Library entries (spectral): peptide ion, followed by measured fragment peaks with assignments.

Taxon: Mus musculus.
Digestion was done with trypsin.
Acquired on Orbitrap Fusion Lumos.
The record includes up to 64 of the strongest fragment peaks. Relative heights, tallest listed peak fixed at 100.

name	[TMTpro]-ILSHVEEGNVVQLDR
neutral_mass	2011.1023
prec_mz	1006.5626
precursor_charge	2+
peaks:
175.120(91%) "y1"
230.172(23%)
238.387(20%)
305.217(38%) "intact tag"
372.178(18%)
390.304(49%) "a1"
418.299(100%) "b1"
508.127(21%)
531.384(53%) "b2"
618.420(47%) "b3"
642.847(29%)
755.480(30%) "b4"
900.502(41%) "y8"
1029.539(30%) "y9"
1158.587(30%) "y10"
1257.640(32%) "y11"
1258.670(36%)
1365.489(23%)
1395.719(32%)
1482.743(52%)
1857.016(48%)
1857.981(47%)
Posterior probability: 99%

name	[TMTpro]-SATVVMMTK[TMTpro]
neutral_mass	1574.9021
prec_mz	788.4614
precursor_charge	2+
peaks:
110.071(16%)
111.217(3%)
136.076(4%)
173.129(3%)
173.150(7%)
174.782(3%)
175.120(5%)
175.157(3%)
175.189(3%)
212.106(3%)
226.124(3%)
230.172(42%)
233.182(5%)
250.122(3%)
305.216(29%) "intact tag"
323.226(9%)
364.253(5%) "a1"
388.290(7%)
390.305(12%)
392.250(26%) "b1"
404.284(7%)
418.302(29%)
451.322(27%) "y1"
458.258(3%)
463.285(17%) "b2"
518.369(5%)
520.314(4%)
536.343(6%) "a3"
546.361(39%)
552.372(20%) "y2"
562.361(5%)
564.335(44%) "b3"
619.384(4%)
635.408(10%) "a4"
645.394(12%) "b4-H2O"
647.406(34%)
663.404(51%) "b4"
664.396(3%)
675.403(100%)
683.411(19%) "y3"
734.481(6%) "a5"
760.490(12%)
762.473(50%) "b5"
814.454(25%) "y4"
893.515(28%) "b6"
913.511(16%)
1024.556(9%) "b7"
1113.630(3%) "y7"
1125.600(5%) "b8"
1191.640(3%)
1346.753(6%)
1402.789(4%)
1403.772(5%)
1414.797(9%)
1419.790(12%)
1420.794(21%)
1422.775(4%)
Posterior probability: 99%

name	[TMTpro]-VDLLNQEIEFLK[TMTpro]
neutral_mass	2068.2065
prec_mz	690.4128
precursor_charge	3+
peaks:
101.072(7%) "imm Q"
102.055(4%) "imm E"
115.050(3%)
120.081(19%) "imm F"
197.129(3%)
215.140(6%) "internal EI-CO"
225.126(4%) "internal EI-H2O"
226.084(10%)
228.136(5%) "internal LN"
230.170(8%)
231.113(4%)
233.162(3%)
241.083(5%)
243.110(13%) "internal NQ"
243.136(7%) "internal EI"
249.126(4%)
258.110(6%) "internal QE"
289.681(3%)
296.089(4%)
305.216(8%) "intact tag"
310.106(3%)
316.704(3%)
355.125(8%)
372.151(7%) "internal NQE"
373.242(5%)
376.288(5%) "a1"
388.290(4%)
404.283(11%) "b1"
430.264(6%)
450.320(4%)
451.321(65%) "y1"
494.295(16%)
519.312(47%) "b2"
550.302(6%)
558.818(8%)
559.312(4%)
564.404(35%) "y2"
604.396(3%) "a3"
620.091(3%)
631.400(5%)
632.395(100%) "b3"
711.475(22%) "y3"
717.488(6%) "a4"
727.468(4%) "b4-H2O"
744.480(4%)
745.480(69%) "b4"
762.496(4%)
822.507(7%) "y4-H2O"
831.520(4%)
840.520(16%) "y4"
841.508(7%) "b5-H2O"
859.521(35%) "b5"
877.535(4%)
953.612(6%) "y5"
959.608(3%)
987.584(5%) "b6"
1088.635(3%) "a7"
1099.588(4%) "b7-NH3"
1116.632(11%) "b7"
1225.673(4%)
1423.338(3%)
Posterior probability: 99%

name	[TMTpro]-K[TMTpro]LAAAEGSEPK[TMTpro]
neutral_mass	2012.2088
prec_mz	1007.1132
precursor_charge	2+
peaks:
194.256(11%)
230.171(47%)
299.708(14%)
305.218(28%) "intact tag"
492.871(15%)
548.374(100%) "y2"
709.532(24%) "a1"
737.521(57%) "b1"
850.612(20%) "b2"
921.643(16%) "b3"
992.682(22%) "b4"
1192.744(17%) "b6"
1193.775(25%)
1310.733(19%)
1388.548(14%)
1465.840(19%) "b9"
1859.145(18%)
Posterior probability: 99%

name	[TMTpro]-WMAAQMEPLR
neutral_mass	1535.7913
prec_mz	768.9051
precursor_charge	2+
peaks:
101.071(7%) "imm Q"
104.054(14%) "imm M"
110.072(33%)
112.781(6%)
116.071(10%)
120.081(22%)
136.076(14%)
158.093(7%) "y1-NH3"
175.120(45%) "y1"
183.151(14%)
211.145(14%)
213.052(8%)
230.172(22%)
263.105(7%)
271.178(9%) "y2-NH3"
305.217(20%) "intact tag"
323.227(13%)
356.228(9%)
365.112(28%)
368.232(34%) "y3-NH3"
383.121(43%)
385.257(40%) "y3"
401.131(11%)
436.256(10%)
444.744(7%)
451.324(35%)
463.304(11%) "a1"
472.326(18%)
491.297(12%) "b1"
514.167(16%)
515.164(7%)
522.362(27%)
537.307(9%)
574.389(13%)
587.354(12%)
589.195(11%)
608.346(10%)
622.344(10%) "b2"
653.400(16%)
693.378(19%) "b3"
764.415(14%) "b4"
773.407(10%) "y6"
784.438(9%)
803.438(10%)
870.428(11%)
892.474(23%) "b5"
915.484(14%) "y8"
971.510(9%)
1046.516(16%) "y9"
1124.198(8%)
1145.515(6%)
1152.543(9%) "b7"
1232.597(9%) "b8-NH3"
1307.637(9%)
1364.674(17%)
1365.651(9%)
1375.670(31%)
1380.685(60%)
1381.690(100%)
Posterior probability: 99%